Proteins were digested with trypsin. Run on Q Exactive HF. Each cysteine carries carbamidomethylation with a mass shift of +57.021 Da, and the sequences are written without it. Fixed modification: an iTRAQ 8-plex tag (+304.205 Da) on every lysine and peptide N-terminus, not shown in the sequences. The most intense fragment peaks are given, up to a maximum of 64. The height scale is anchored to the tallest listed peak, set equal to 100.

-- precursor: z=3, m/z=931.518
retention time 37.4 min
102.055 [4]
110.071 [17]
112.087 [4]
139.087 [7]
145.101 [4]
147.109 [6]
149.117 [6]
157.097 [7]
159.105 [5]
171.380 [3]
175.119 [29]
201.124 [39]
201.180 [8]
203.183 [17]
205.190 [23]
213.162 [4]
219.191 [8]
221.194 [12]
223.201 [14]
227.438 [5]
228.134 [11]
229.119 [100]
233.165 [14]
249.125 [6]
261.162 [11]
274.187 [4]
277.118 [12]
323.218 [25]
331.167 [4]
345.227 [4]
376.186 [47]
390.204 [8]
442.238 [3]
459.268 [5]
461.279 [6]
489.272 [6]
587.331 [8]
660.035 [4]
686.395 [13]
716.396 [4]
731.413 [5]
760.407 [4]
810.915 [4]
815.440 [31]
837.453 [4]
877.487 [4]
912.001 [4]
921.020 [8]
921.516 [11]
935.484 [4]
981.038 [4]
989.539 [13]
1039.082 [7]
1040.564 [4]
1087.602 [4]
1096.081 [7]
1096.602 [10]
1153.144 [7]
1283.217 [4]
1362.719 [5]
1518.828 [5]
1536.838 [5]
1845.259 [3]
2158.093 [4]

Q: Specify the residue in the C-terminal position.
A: Arginine, symbol R.

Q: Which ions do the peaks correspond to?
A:
  175.119 y1 +R
  274.187 y2 +V
  345.227 y3 +A
  459.268 y4 +N
  587.331 y5 +Q
  686.395 y6 +V
  815.440 y7 +E
  1536.838 y11
  837.453 y12(2+) +H
  442.238 y4-NH3
  716.396 y10-H2O(2+)
  1518.828 y11-H2O
  760.407 y11-NH3(2+)
  935.484 y14-NH3(2+)
  981.038 b12-NH3(2+)
  390.204 internal-EFL
  102.055 Imm-E
  110.071 Imm-H
  112.087 Imm-R-NH3

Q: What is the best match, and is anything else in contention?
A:
1. VEFLLNVHSSKDEVQNAVR (prob. 99%)

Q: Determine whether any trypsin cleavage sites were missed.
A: The chain stayed uncut after K11, which makes 1.

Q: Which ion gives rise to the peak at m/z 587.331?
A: m/z 587.331 is y5: the last 5 residues (QNAVR), charge 1+.

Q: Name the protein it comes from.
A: Collagen alpha-3(VI) chain (A0A8C2RV80), residues 1278 to 1296 (other genes whose proteins hold it: 6).